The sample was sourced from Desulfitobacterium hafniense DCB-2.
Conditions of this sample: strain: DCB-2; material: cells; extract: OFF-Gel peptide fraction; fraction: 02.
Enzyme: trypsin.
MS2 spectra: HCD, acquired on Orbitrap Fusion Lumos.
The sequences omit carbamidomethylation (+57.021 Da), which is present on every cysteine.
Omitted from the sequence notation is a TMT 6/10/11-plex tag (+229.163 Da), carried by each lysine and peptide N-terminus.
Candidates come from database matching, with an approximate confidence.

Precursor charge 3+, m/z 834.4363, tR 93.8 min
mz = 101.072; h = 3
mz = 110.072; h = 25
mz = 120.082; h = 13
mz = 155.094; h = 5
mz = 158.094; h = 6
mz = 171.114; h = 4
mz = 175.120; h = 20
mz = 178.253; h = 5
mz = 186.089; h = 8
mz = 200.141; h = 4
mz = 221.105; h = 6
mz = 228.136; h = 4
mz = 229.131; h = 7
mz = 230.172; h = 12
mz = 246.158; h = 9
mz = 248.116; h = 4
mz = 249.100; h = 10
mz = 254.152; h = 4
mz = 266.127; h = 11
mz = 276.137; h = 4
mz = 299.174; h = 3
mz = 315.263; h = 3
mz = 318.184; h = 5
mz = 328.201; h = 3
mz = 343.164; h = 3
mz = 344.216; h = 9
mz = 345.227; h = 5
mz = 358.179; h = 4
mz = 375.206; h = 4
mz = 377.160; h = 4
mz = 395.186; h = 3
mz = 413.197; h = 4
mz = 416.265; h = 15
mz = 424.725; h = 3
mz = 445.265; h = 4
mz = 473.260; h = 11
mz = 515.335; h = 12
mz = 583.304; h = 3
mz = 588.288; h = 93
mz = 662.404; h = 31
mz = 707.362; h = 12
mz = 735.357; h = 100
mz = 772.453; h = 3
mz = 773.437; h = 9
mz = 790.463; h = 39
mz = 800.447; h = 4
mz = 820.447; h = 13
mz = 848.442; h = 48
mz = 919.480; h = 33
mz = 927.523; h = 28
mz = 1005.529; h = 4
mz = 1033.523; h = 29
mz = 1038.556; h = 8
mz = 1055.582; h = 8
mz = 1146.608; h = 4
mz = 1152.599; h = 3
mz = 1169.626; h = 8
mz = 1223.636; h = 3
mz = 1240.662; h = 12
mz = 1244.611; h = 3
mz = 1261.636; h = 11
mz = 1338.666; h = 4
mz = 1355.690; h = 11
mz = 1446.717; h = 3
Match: NEDFIANLDANQHQFVAVAR
Confidence: confident
Mods: only the fixed ones | Monoisotopic mass: 2500.2662 Da | Mass error: +8.3 ppm | Share of listed intensity explained: 92% | Bonds covered: 19 of 19 | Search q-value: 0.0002
Peak identities:
  101.072 immonium Q
  110.072 immonium H
  120.082 immonium F
  158.094 y1-NH3
  171.114 int(VA)
  175.120 y1
  186.089 int(AN)
  200.141 int(NL-CO)
  228.136 int(NL)
  229.131 y2-NH3
  230.172 cleaved tag
  246.158 y2
  266.127 int(QH)
  276.137 int(QF)
  299.174 int(IAN)
  318.184 int(FVA)
  328.201 y3-NH3
  343.164 int(NLD)
  344.216 b1
  345.227 y3
  375.206 int(QFV)
  413.197 int(HQF)
  416.265 y4
  445.265 a2
  473.260 b2
  515.335 y5
  588.288 b3
  662.404 y6
  707.362 a4
  735.357 b4
  773.437 y7-NH3
  790.463 y7
  820.447 a5
  848.442 b5
  919.480 b6
  927.523 y8
  1005.529 a7
  1033.523 b7
  1038.556 y9-NH3
  1055.582 y9
  1146.608 b8
  1152.599 y10-NH3
  1169.626 y10
  1223.636 y11-NH3
  1240.662 y11
  1244.611 b9-NH3
  1261.636 b9
  1338.666 y12-NH3
  1355.690 y12
  1446.717 b11